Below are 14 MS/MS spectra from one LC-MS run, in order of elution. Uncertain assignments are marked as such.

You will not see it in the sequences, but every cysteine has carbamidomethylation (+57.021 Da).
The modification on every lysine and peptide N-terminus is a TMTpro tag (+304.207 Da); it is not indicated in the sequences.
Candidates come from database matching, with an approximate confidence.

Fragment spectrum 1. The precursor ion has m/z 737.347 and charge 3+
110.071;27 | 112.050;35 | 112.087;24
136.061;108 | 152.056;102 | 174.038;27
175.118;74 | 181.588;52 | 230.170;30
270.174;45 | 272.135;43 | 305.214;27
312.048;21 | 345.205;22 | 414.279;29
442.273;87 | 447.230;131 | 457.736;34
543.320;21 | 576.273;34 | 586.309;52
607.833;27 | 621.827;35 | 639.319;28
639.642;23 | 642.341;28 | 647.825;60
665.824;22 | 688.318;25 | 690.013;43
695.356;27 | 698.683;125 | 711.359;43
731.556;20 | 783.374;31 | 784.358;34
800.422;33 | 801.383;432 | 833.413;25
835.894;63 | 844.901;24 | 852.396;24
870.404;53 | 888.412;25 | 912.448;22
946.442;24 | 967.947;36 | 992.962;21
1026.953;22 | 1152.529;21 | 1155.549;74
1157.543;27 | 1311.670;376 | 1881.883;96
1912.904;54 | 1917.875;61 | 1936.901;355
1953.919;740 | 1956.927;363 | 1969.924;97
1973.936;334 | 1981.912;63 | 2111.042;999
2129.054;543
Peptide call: HTQENTRAS[Phospho]PQEGTNR
P(correct): 99%
Neutral mass: 2209.019 Da
Order taken from the database: Q3-E4, T6-R7, P10-Q11, G13-N15
Fragment matches: {"110.071": "H immonium", "112.087": "R-NH3 immonium", "175.118": "y1", "272.135": "y2-NH3", "305.214": "intact tag", "414.279": "a1", "442.273": "b1", "447.230": "y4", "457.736": "b5²⁺", "543.320": "b2", "576.273": "y5", "586.309": "b7²⁺", "621.827": "b8²⁺", "783.374": "y7-H2O", "784.358": "y7-NH3", "800.422": "b4", "801.383": "y7", "833.413": "b12-H3PO4²⁺", "835.894": "y15-H3PO4²⁺", "870.404": "y8-H3PO4", "912.448": "b14-H3PO4²⁺", "1311.670": "b9-H3PO4"}

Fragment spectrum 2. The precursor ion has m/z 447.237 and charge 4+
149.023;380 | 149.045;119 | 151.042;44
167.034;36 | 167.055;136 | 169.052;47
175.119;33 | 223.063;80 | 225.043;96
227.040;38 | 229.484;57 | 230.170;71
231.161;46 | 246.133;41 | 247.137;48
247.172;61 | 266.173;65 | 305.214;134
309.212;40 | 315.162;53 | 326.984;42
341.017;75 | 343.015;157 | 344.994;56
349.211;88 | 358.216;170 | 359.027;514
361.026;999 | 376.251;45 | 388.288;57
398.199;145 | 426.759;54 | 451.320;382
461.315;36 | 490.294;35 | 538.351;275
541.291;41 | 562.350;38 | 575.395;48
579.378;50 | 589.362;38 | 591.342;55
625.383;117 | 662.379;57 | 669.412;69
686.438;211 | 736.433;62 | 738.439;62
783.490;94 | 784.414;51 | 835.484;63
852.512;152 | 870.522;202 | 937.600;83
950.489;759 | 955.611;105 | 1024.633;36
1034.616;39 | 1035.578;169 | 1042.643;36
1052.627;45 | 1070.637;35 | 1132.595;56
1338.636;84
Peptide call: RRS[Phospho]PS[Phospho]LSSK
P(correct): 65%
Close rivals: RRS[Phospho]PSLS[Phospho]SK (prob. 35%)
Localization is not certain.
Neutral mass: 1784.919 Da
Fragment matches under the best match: {"231.161": "b1²⁺", "305.214": "intact tag", "309.212": "b2²⁺", "451.320": "y1", "461.315": "b1", "538.351": "y2", "625.383": "y3", "686.438": "b3-H3PO4", "783.490": "b4-H3PO4", "784.414": "b3", "950.489": "b5-H3PO4"}

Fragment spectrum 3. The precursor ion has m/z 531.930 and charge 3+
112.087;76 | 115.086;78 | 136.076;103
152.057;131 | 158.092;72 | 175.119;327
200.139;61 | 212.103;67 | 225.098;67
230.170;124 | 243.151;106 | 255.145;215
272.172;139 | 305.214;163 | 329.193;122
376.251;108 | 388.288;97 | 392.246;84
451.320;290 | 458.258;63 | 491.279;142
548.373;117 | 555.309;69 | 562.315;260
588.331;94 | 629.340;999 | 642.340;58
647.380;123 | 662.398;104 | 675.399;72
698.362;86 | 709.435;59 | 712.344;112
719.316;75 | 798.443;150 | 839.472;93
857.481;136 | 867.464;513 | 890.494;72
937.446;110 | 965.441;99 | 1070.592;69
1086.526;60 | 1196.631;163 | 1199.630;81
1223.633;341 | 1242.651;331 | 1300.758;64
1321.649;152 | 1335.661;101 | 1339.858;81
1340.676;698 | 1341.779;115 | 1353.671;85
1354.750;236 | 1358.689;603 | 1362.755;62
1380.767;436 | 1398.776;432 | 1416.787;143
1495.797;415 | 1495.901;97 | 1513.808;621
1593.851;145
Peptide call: SYSRS[Phospho]PPYPR
P(correct): 99%
Neutral mass: 1592.768 Da
Order taken from the database: P6-Y8
Fragment matches: {"112.087": "R-NH3 immonium", "136.076": "Y immonium", "158.092": "y1-NH3", "175.119": "y1", "255.145": "y2-NH3", "272.172": "y2", "305.214": "intact tag", "392.246": "b1", "555.309": "b2", "629.340": "y5", "642.340": "b3", "698.362": "y6-H3PO4", "798.443": "b4", "867.464": "b5-H3PO4", "937.446": "a5", "965.441": "b5"}

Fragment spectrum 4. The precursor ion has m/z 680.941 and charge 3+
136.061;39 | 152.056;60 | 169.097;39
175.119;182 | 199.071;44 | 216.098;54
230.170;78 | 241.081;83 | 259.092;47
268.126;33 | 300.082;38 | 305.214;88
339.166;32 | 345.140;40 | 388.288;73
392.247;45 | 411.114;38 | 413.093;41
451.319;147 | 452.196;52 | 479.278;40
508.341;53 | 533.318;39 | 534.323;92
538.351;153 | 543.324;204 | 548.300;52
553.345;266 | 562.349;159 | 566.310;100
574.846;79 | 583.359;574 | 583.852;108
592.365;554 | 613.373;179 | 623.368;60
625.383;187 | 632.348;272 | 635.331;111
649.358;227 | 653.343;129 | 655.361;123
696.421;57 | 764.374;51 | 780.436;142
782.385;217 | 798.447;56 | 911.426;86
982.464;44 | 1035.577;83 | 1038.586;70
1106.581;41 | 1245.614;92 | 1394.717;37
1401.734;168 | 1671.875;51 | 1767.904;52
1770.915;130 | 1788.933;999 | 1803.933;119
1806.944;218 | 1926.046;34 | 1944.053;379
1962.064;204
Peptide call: SSSSEEASQELES[Phospho]DDG
P(correct): 55%
Close rivals: SSSSEEAS[Phospho]QELESDDG (prob. 30%)
Localization is not certain.
Neutral mass: 2039.801 Da
Fragment matches under the best match: {"305.214": "intact tag", "392.247": "b1", "479.278": "b2", "548.300": "b3-H2O", "566.310": "b3", "635.331": "b4-H2O", "653.343": "b4", "764.374": "b5-H2O", "782.385": "b5", "911.426": "b6", "982.464": "b7"}

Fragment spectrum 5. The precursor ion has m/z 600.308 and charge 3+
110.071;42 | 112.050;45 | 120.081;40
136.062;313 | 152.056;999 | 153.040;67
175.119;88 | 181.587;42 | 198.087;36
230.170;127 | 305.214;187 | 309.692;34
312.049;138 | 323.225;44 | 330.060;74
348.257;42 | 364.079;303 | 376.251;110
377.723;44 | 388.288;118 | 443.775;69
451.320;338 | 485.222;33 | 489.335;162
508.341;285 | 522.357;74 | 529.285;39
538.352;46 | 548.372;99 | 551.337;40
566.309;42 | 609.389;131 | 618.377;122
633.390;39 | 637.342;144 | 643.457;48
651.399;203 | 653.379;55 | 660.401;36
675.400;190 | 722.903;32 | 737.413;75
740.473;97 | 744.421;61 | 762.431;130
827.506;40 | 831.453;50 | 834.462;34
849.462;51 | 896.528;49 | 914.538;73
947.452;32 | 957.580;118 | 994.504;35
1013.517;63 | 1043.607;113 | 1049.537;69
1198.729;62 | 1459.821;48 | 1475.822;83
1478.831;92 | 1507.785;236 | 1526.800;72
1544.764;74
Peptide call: AIEGSSSS[Phospho]STGK
P(correct): 35%
Close rivals: AIEGSSSSS[Phospho]TGK (prob. 35%); AIEGSSS[Phospho]SSTGK (prob. 25%)
Localization is not certain.
Neutral mass: 1797.902 Da
Fragment matches under the best match: {"305.214": "intact tag", "348.257": "a1", "376.251": "b1", "451.320": "y1", "489.335": "b2", "508.341": "y2", "609.389": "y3", "618.377": "b3", "675.400": "b4", "744.421": "b5-H2O", "762.431": "b5", "831.453": "b6-H2O", "849.462": "b6"}

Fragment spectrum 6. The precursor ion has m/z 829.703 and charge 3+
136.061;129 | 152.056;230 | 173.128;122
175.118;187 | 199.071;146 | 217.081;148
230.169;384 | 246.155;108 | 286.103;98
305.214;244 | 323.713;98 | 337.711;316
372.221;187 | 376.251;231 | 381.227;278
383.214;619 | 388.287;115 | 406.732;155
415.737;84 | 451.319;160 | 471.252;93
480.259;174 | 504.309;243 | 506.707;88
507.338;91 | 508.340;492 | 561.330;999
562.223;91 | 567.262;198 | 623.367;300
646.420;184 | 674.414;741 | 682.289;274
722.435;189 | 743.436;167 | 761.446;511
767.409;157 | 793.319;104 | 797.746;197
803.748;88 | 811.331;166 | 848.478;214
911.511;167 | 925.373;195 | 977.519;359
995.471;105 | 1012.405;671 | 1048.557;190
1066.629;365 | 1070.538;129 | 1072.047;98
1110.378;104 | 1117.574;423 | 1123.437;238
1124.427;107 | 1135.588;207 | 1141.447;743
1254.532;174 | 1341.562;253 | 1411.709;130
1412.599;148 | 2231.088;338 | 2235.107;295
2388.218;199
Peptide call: AQGLSSEASIESNEDS[Phospho]DHAR
P(correct): 99%
Neutral mass: 2486.087 Da
Order taken from the database: I10-E11, S12-D17
Fragment matches: {"175.118": "y1", "199.071": "int(SE-H2O)", "217.081": "int(SE)", "246.155": "y2", "305.214": "intact tag", "376.251": "b1", "383.214": "y3", "504.309": "b2", "506.707": "y9-H3PO4²⁺", "561.330": "b3", "567.262": "y5-H3PO4", "646.420": "a4", "674.414": "b4", "682.289": "y6-H3PO4", "743.436": "b5-H2O", "761.446": "b5", "811.331": "y7-H3PO4", "848.478": "b6", "925.373": "y8-H3PO4", "977.519": "b7", "1012.405": "y9-H3PO4", "1048.557": "b8", "1110.378": "y9", "1117.574": "b9-H2O", "1135.588": "b9", "1141.447": "y10-H3PO4", "1254.532": "y11-H3PO4", "1341.562": "y12-H3PO4", "1412.599": "y13-H3PO4"}

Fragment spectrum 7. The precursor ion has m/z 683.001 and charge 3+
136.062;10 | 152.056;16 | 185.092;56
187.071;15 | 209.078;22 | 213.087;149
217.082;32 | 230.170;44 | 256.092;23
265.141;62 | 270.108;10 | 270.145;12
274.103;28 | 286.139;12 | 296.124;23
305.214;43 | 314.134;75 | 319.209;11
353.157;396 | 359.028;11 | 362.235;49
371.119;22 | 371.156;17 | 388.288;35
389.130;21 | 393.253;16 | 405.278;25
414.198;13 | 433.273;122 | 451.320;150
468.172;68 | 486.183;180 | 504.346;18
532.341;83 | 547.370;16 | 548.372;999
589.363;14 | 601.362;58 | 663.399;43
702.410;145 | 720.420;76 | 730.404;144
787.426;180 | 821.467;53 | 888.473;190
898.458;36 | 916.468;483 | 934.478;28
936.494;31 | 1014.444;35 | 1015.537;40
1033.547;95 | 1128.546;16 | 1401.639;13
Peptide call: GAVS[Phospho]EGEPDTGDPK
P(correct): 99%
Neutral mass: 2045.981 Da
Order taken from the database: S4-E7
Fragment matches: {"185.092": "int(PD-CO)", "187.071": "int(EG)", "213.087": "int(PD)", "217.082": "int(DT)", "256.092": "int(DTG-H2O)", "270.108": "int(GDP)", "274.103": "int(DTG)", "296.124": "int(PDT-H2O)", "305.214": "intact tag", "314.134": "int(PDT)", "362.235": "b1", "371.156": "int(PDTG)", "389.130": "int(DTGD)", "405.278": "a2", "433.273": "b2", "451.320": "y1", "486.183": "int(PDTGD)", "504.346": "a3", "532.341": "b3", "548.372": "y2", "601.362": "b4-H3PO4", "663.399": "y3", "702.410": "y4-H2O", "720.420": "y4", "730.404": "b5-H3PO4", "787.426": "b6-H3PO4", "821.467": "y5", "916.468": "b7-H3PO4", "936.494": "y6", "1014.444": "b7", "1015.537": "y7-H2O", "1033.547": "y7", "1128.546": "b9-H3PO4", "1401.639": "b12-H3PO4"}

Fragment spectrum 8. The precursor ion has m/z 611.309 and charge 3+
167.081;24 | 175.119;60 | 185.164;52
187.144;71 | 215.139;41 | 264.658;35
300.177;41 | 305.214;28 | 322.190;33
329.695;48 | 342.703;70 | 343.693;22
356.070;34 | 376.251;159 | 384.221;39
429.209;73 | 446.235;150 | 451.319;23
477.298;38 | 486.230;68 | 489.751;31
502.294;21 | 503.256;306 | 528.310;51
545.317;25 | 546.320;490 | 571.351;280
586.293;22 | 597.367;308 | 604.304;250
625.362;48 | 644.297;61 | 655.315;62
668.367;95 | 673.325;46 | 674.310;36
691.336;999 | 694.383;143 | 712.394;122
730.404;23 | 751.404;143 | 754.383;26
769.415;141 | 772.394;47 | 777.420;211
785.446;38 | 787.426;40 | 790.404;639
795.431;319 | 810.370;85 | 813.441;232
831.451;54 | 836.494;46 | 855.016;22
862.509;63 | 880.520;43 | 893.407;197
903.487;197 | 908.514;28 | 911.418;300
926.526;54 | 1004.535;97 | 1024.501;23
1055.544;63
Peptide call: ATS[Phospho]PSTLVSTGPSSR
P(correct): 98%
Neutral mass: 1830.905 Da
Order taken from the database: P4-S5, P12-S14
Fragment matches: {"175.119": "y1", "187.144": "int(TL-CO)", "215.139": "int(TL)", "305.214": "intact tag", "376.251": "b1", "429.209": "y4-NH3", "446.235": "y4", "477.298": "b2", "486.230": "y5-NH3", "503.256": "y5", "546.320": "b3-H3PO4", "586.293": "y6-H2O", "604.304": "y6", "644.297": "b3", "673.325": "y7-H2O", "674.310": "y7-NH3", "691.336": "y7", "730.404": "b5-H3PO4", "772.394": "y8-H2O", "790.404": "y8", "810.370": "b5-H2O", "831.451": "b6-H3PO4", "903.487": "y9", "911.418": "b6-H2O", "1004.535": "y10", "1024.501": "b7-H2O"}

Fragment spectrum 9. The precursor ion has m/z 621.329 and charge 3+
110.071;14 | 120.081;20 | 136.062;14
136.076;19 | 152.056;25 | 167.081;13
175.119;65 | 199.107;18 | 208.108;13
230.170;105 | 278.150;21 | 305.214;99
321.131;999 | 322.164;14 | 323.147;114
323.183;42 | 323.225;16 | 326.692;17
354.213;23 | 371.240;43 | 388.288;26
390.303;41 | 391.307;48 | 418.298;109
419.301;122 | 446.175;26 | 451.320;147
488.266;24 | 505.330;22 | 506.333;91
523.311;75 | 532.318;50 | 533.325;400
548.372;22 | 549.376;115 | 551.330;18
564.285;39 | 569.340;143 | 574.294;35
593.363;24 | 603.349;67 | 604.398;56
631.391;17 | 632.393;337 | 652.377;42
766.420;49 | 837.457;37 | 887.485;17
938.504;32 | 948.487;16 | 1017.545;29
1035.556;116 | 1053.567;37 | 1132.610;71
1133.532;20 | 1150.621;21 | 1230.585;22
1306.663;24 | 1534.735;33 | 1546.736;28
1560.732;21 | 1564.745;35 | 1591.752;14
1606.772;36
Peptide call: IDVPPTANT[Phospho]PTPVR
P(correct): 98%
Neutral mass: 1860.965 Da
Order taken from the database: P5-T9, P10-T11, P12-V13
Fragment matches: {"175.119": "y1", "305.214": "intact tag", "326.692": "y6-H3PO4²⁺", "354.213": "y3-NH3", "371.240": "y3", "390.303": "a1", "418.298": "b1", "505.330": "a2", "533.325": "b2", "551.330": "y5-H2O", "569.340": "y5", "604.398": "a3", "632.393": "b3", "652.377": "y6-H3PO4", "766.420": "y7-H3PO4", "837.457": "y8-H3PO4", "938.504": "y9-H3PO4", "1035.556": "y10-H3PO4", "1132.610": "y11-H3PO4", "1133.532": "y10", "1230.585": "y11"}

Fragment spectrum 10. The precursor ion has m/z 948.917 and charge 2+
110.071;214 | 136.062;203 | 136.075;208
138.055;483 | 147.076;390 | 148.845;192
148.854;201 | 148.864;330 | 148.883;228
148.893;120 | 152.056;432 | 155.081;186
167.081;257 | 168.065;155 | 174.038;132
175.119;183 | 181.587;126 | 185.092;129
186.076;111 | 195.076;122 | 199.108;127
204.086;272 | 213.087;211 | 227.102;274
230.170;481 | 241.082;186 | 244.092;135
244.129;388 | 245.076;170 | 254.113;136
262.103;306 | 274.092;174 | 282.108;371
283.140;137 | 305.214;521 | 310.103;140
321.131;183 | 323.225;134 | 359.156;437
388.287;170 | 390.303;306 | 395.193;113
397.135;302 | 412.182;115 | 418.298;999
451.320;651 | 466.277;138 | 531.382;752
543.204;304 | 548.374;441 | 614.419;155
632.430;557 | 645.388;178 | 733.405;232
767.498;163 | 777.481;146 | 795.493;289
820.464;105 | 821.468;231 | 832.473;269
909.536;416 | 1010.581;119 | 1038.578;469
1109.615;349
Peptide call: IITYNEAM[Oxidation]DS[Phospho]PDQ
P(correct): 99%
Neutral mass: 1895.819 Da
Order taken from the database: M8-S10
Fragment matches: {"136.075": "Y immonium", "147.076": "y1", "244.092": "y2-H2O", "245.076": "y2-NH3", "262.103": "y2", "305.214": "intact tag", "359.156": "y3", "390.303": "a1", "418.298": "b1", "531.382": "b2", "543.204": "y5-H3PO4", "614.419": "b3-H2O", "632.430": "b3", "767.498": "a4", "777.481": "b4-H2O", "795.493": "b4", "909.536": "b5", "1010.581": "a6", "1038.578": "b6", "1109.615": "b7"}

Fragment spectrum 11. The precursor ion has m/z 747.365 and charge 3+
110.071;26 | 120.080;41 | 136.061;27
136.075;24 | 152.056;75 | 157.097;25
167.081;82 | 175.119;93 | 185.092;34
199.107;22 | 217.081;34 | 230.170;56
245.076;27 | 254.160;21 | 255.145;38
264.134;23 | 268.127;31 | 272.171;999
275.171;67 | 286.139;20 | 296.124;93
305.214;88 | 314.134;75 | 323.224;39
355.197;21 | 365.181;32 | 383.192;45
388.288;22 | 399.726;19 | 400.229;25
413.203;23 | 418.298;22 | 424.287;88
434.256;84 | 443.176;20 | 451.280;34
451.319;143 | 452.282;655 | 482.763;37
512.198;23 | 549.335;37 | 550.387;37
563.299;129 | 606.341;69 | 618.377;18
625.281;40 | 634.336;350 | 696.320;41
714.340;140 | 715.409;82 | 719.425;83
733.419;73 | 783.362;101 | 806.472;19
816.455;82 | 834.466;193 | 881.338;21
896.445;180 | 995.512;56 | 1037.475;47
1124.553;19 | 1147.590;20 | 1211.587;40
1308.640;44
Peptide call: FPPSTPSEVLS[Phospho]PTEDPR
P(correct): 99%
Neutral mass: 2239.073 Da
Order taken from the database: P3-S4, P6-E8, V9-L10, P12-D15
Fragment matches: {"120.080": "F immonium", "157.097": "int(PS-CO)", "167.081": "int(PS-H2O)", "175.119": "y1", "185.092": "int(PS)", "199.107": "int(TP)", "217.081": "int(SE)", "245.076": "int(ED)", "254.160": "y2-H2O", "255.145": "y2-NH3", "268.127": "int(PST-H2O)", "272.171": "y2", "286.139": "int(PST)", "296.124": "int(PSE-H2O)", "305.214": "intact tag", "314.134": "int(PSE)", "383.192": "int(PPST)", "413.203": "int(PSEV)", "424.287": "a1", "443.176": "int(PTED)", "452.282": "b1", "549.335": "b2", "714.340": "y6", "715.409": "b4-H2O", "733.419": "b4", "783.362": "y7-H3PO4", "806.472": "a5", "816.455": "b5-H2O", "834.466": "b5", "881.338": "y7", "896.445": "y8-H3PO4", "995.512": "y9-H3PO4", "1124.553": "y10-H3PO4", "1147.590": "b8", "1211.587": "y11-H3PO4", "1308.640": "y12-H3PO4"}

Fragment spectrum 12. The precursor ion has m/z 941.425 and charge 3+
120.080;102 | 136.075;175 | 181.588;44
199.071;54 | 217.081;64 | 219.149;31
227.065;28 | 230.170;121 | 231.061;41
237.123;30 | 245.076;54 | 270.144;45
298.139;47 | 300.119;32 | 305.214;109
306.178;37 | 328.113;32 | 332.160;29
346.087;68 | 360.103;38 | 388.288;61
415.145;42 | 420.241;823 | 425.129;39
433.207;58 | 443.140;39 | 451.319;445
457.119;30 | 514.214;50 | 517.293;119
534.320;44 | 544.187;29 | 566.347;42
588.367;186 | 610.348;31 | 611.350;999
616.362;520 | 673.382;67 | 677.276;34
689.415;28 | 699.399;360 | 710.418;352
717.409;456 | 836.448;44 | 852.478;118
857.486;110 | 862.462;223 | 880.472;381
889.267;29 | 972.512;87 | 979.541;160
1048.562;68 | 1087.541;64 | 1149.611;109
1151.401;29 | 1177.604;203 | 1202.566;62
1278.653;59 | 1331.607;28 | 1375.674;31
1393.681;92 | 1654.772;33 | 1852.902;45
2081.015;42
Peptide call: DPVTYVS[Phospho]ETDEDDDFVCK
P(correct): 95%
Neutral mass: 2821.253 Da
Order taken from the database: S7-D10
Fragment matches: {"120.080": "F immonium", "136.075": "Y immonium", "199.071": "int(TD-H2O)", "217.081": "int(TD)", "227.065": "int(DE-H2O)", "231.061": "int(DD)", "245.076": "int(DE)", "305.214": "intact tag", "306.178": "y2²⁺", "346.087": "int(DDD)", "360.103": "int(DED)", "420.241": "b1", "451.319": "y1", "517.293": "b2", "588.367": "a3", "611.350": "y2", "616.362": "b3", "689.415": "a4", "699.399": "b4-H2O", "710.418": "y3", "717.409": "b4", "852.478": "a5", "857.486": "y4", "862.462": "b5-H2O", "880.472": "b5", "972.512": "y5", "979.541": "b6", "1048.562": "b7-H3PO4", "1087.541": "y6", "1177.604": "b8-H3PO4", "1202.566": "y7", "1278.653": "b9-H3PO4", "1331.607": "y8", "1393.681": "b10-H3PO4"}

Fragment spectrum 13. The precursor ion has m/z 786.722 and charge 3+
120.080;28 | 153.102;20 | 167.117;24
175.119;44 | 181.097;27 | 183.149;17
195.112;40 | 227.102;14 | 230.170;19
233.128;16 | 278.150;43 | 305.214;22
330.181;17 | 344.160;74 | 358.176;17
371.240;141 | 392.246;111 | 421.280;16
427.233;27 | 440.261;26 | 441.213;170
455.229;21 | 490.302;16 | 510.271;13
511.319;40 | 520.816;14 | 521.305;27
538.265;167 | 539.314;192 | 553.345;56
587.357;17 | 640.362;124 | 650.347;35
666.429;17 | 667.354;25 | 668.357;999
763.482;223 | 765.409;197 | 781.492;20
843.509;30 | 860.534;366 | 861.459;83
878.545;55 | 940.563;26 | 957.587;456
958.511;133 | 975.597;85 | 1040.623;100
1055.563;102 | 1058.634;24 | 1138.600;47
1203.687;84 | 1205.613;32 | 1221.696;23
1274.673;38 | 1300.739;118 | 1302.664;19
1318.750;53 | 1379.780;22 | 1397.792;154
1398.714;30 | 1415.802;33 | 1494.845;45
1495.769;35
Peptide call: SFEPPPYT[Phospho]PPPILS[Phospho]PVR
P(correct): 98%
Neutral mass: 2357.144 Da
Order taken from the database: P5-T8, P11-S14, P15-V16
Fragment matches: {"120.080": "F immonium", "167.117": "int(PP-CO)", "175.119": "y1", "195.112": "int(PP)", "227.102": "int(EP)", "305.214": "intact tag", "358.176": "int(PPY)", "371.240": "y3", "392.246": "b1", "421.280": "int(PPIL)", "440.261": "y4-H3PO4", "455.229": "int(PPPY)", "511.319": "a2", "521.305": "b2-H2O", "539.314": "b2", "553.345": "y5-H3PO4", "640.362": "a3", "650.347": "b3-H2O", "666.429": "y6-H3PO4", "668.357": "b3", "763.482": "y7-H3PO4", "765.409": "b4", "860.534": "y8-H3PO4", "861.459": "y7", "957.587": "y9-H3PO4", "958.511": "y8", "1055.563": "y9", "1138.600": "y10-H3PO4", "1205.613": "b8-H3PO4", "1302.664": "b9-H3PO4", "1398.714": "y12-H3PO4", "1495.769": "y13-H3PO4"}

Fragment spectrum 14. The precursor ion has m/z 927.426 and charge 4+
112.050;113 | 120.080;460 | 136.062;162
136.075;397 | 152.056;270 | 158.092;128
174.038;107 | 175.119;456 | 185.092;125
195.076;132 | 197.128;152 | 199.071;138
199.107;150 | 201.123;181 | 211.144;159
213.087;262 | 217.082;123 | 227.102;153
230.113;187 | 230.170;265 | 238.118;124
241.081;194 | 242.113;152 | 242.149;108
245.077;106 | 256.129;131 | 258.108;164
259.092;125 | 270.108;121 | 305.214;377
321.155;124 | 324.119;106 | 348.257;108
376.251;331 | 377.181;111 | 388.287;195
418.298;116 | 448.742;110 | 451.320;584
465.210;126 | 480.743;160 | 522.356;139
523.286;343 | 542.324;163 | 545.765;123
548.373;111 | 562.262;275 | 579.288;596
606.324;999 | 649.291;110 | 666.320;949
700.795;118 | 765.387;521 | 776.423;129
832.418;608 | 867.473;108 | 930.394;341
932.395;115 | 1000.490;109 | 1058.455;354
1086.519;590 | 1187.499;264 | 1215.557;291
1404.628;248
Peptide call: AM[Oxidation]T[Phospho]PEQEETASLLSSVTQGMESAYVSPSGYR
P(correct): 90%
Neutral mass: 3705.675 Da
Order taken from the database: T3-E5, E8-M20, S22-Y24, P27-Y30
Fragment matches: {"136.075": "Y immonium", "158.092": "y1-NH3", "175.119": "y1", "185.092": "int(SP)", "199.071": "int(ES-H2O)", "199.107": "int(PE-CO)", "201.123": "int(SL)", "217.082": "int(ES)", "227.102": "int(PE)", "230.113": "int(TQ)", "241.081": "int(EE-H2O)", "242.113": "int(PSG)", "258.108": "int(EQ)", "259.092": "int(EE)", "305.214": "intact tag", "321.155": "y2-NH3", "348.257": "a1", "376.251": "b1", "465.210": "y4-NH3", "523.286": "b2", "562.262": "y5-NH3", "579.288": "y5", "606.324": "b3-H3PO4", "649.291": "y6-NH3", "666.320": "y6", "765.387": "y7", "832.418": "b5-H3PO4", "930.394": "b5", "1058.455": "b6", "1086.519": "y10", "1187.499": "b7", "1215.557": "y11"}

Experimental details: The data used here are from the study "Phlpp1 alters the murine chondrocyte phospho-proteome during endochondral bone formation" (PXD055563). Taxonomy: Mus musculus. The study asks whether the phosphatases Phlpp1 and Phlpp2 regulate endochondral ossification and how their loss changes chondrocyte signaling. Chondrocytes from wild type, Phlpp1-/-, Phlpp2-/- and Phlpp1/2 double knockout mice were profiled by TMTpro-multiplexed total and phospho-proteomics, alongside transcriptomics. Recorded for this sample: material: chondrocytes; extract: phosphopeptide enriched (Fe-NTA); fraction: 07. Peptides were generated by digestion with trypsin. MS used: Orbitrap Fusion Lumos.